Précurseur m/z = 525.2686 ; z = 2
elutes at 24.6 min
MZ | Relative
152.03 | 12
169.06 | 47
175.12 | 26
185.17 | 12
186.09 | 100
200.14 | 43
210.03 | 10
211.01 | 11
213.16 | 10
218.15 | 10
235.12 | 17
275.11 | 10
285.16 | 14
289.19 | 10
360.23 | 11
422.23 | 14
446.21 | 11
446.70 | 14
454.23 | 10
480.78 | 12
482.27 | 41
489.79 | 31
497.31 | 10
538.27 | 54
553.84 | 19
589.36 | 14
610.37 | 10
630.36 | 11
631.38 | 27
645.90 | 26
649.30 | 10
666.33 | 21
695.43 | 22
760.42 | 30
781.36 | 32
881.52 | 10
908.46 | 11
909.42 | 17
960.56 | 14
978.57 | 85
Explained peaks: y2 +AK (218.15), y3 +A (289.19), y4 +A (360.23), y7 +SAL (631.38), y8 +E (760.42), y9(2+) +M(+15.99) (454.23), y2-H2O (200.14), y9-CH4SO(2+) (422.23)
Peptide matches:
- AAM(+15.99)ESALAAAK - very likely
PTMs: oxidation on M3
Intensity explained: 17%
Bond coverage: 6 of 10
Organism: Chlamydomonas reinhardtii
Order not shown by the fragments: S5-L7, A10-K11

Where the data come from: Taxon: Chlamydomonas reinhardtii. Protein digestion was performed with trypsin. Note that the instrument was Orbitrap Exploris 480.